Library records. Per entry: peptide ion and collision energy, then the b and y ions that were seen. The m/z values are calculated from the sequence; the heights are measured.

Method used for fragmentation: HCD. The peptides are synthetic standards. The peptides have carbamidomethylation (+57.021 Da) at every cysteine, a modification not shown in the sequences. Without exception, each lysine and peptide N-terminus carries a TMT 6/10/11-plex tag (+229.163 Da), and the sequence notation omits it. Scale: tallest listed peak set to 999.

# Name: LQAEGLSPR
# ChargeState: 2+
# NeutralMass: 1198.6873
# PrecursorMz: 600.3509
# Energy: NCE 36
mz  rel_int  label
175.1190  999  y1
272.1717  160  y2
343.2543  200  b1
359.2037  70  y3
471.3128  150  b2
529.3093  230  y5
671.3926  210  b4
728.4140  170  b5
729.3890  110  y7
841.4981  160  b6
857.4476  180  y8
928.5301  160  b7

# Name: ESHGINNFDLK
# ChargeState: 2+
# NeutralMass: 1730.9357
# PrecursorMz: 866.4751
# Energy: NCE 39
mz  rel_int  label
359.2128  430  b1
376.2757  549  y1
446.2448  390  b2
489.3598  999  y2
583.3038  280  b3
604.3867  170  y3
640.3252  390  b4
751.4551  70  y4
753.4092  220  b5
865.4981  120  y5
867.4522  160  b6
979.5410  230  y6
981.4951  100  b7
1092.6251  60  y7
1149.6465  300  y8
1243.5905  310  b9
1286.7054  70  y9
1356.6746  50  b10
1373.7374  60  y10

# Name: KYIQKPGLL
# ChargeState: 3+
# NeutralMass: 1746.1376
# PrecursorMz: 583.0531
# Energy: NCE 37
mz  rel_int  label
132.1019  56  y1
245.1860  211  y2
294.2177  563  b1^2
302.2074  70  y3
375.7494  985  b2^2
399.2602  999  y4
432.2914  971  b3^2
496.3207  816  b4^2
587.4281  197  b1
674.9496  745  b5^2
723.4760  14  b6^2
750.4915  155  b2
751.9868  56  b7^2
756.5181  338  y5
808.5287  28  b8^2
863.5755  127  b3
884.5767  253  y6
991.6341  183  b4
997.6607  113  y7
1160.7241  141  y8

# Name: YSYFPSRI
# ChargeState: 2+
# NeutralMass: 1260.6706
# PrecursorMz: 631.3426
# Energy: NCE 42
mz  rel_int  label
132.1019  30  y1
288.2030  50  y2
375.2350  20  y3
393.2336  340  b1
472.2878  190  y4
480.2656  639  b2
565.7952  180  b7^2
619.3562  70  y5
643.3289  999  b3
782.4196  60  y6
790.3973  579  b4
869.4516  140  y7
887.4501  10  b5

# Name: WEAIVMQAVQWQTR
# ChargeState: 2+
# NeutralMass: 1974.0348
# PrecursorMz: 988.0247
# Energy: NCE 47
mz  rel_int  label
175.1190  380  y1
276.1666  110  y2
404.2252  60  y3
416.2495  470  b1
545.2921  999  b2
590.3045  90  y4
616.3292  879  b3
718.3631  50  y5
729.4133  569  b4
817.4315  20  y6
828.4817  430  b5
888.4686  20  y7
959.5222  90  b6
1087.5808  60  b7
1147.5677  40  y9
1158.6179  20  b8
1246.6361  30  y10
1559.7999  20  y13

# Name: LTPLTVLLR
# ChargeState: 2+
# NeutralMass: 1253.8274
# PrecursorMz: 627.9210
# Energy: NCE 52
mz  rel_int  label
175.1190  999  y1
288.2030  100  y2
343.2543  619  b1
401.2871  90  y3
444.3019  869  b2
500.3555  60  y4
541.3547  20  b3
601.4032  60  y5
654.4388  350  b4
714.4872  30  y6
755.4865  260  b5
811.5400  100  y7
854.5549  30  b6
912.5877  10  y8

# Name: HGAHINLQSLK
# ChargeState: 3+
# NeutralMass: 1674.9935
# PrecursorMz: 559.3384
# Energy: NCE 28
mz  rel_int  label
316.6769  559  b4^2
367.2291  20  b1
373.2190  240  b5^2
376.2757  300  y1
430.2404  999  b6^2
486.7825  559  b7^2
489.3598  220  y2
495.2877  200  b3
550.8118  400  b8^2
576.3918  579  y3
594.3278  100  b9^2
632.3466  240  b4
704.4504  380  y4
745.4307  80  b5
817.5345  160  y5
859.4736  60  b6
931.5774  180  y6

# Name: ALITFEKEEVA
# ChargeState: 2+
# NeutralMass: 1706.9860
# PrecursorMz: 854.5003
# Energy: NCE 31
mz  rel_int  label
301.2073  440  b1
414.2914  420  b2
527.3754  390  b3
628.4232  160  b4
631.3997  170  b7^2
695.9210  320  b8^2
760.4423  999  b9^2
775.4915  100  b5
804.4664  210  y5
809.9764  819  b10^2
904.5341  130  b6
933.5090  100  y6
1080.5775  120  y7
1181.6251  260  y8
1294.7092  110  y9
1407.7932  90  y10

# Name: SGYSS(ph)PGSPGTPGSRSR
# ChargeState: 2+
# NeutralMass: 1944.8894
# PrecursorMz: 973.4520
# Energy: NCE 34
mz  rel_int  label
175.1190  280  y1
262.1510  250  y2
317.2022  250  b1
374.2237  190  b2
418.2521  60  y3
457.7438  30  y9^2
505.2841  30  y4
537.2870  490  b3
578.2969  210  y12^2
624.3190  440  b4
659.3583  719  y6
760.4060  130  y7
791.3174  130  b5
817.4275  140  y8
886.3961  120  b16^2
914.4802  999  y9
945.3917  110  b7
1001.5123  120  y10
1032.4237  50  b8
1155.5865  939  y12

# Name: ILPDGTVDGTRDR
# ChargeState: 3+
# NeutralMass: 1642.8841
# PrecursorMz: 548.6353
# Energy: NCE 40
mz  rel_int  label
175.1190  410  y1
223.6271  20  y3^2
274.1510  20  y4^2
290.1459  80  y2
302.6617  999  y5^2
343.2543  549  b1
360.1752  30  y6^2
409.7094  30  y7^2
456.3383  689  b2
460.2332  20  y8^2
488.7440  420  y9^2
546.2574  30  y10^2
594.7838  150  y11^2
604.3162  80  y5
651.3259  60  y12^2
668.4180  230  b4
719.3431  20  y6
725.4395  150  b5
735.3935  40  b12^2
826.4872  80  b6
1040.5825  30  b8

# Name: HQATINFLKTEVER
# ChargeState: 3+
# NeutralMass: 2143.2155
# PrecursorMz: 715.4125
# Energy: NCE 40
mz  rel_int  label
175.1190  999  y1
184.1182  30  b1^2
248.1475  150  b2^2
283.6660  160  b3^2
304.1616  70  y2
334.1899  190  b4^2
367.2291  679  b1
390.7319  20  b5^2
403.2299  240  y3
447.7534  120  b6^2
495.2877  370  b2
495.7927  30  y6^2
521.2876  60  b7^2
532.2725  70  y4
566.3248  300  b3
625.8690  60  y8^2
633.3203  160  y5
667.3725  400  b4
682.8904  140  y9^2
739.4324  30  y10^2
756.4586  120  b9^2
780.4565  130  b5
789.9563  70  y11^2
806.9824  50  b10^2
825.4749  140  y12^2
871.5037  150  b11^2
889.5042  240  y13^2
894.4995  250  b6
985.5592  220  b13^2
990.5781  190  y6
1041.5679  120  b7
1103.6622  150  y7
1154.6520  70  b8
1250.7306  110  y8
1364.7736  170  y9
1578.9053  100  y11
1649.9424  80  y12

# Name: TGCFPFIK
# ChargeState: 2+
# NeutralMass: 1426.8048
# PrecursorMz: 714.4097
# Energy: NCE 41
mz  rel_int  label
331.2179  320  b1
376.2757  909  y1
388.2393  250  b2
489.3598  440  y2
548.2700  999  b3
636.4282  140  y3
695.3384  599  b4
733.4810  859  y4
792.3912  90  b5
880.5494  130  y5
939.4596  260  b6
1040.5801  20  y6
1052.5437  90  b7
1097.6016  50  y7

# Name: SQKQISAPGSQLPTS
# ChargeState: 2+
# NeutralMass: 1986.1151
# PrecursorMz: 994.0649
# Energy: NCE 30
mz  rel_int  label
207.0975  30  y2
304.1503  320  y3
317.2022  10  b1
417.2344  70  y4
601.3689  140  b7^2
649.8953  20  b8^2
678.4060  30  b9^2
721.9220  100  b10^2
771.9381  110  y13^2
785.9513  759  b11^2
802.5187  30  b3
842.4933  999  b12^2
857.4363  30  y9
891.0197  20  b13^2
930.5773  60  b4
941.5436  80  b14^2
944.4683  10  y10
1043.6614  110  b5
1130.6934  120  b6
1201.7305  350  b7
1355.8047  20  b9
1442.8368  30  b10
1542.8689  10  y13
1570.8954  80  b11
1683.9794  120  b12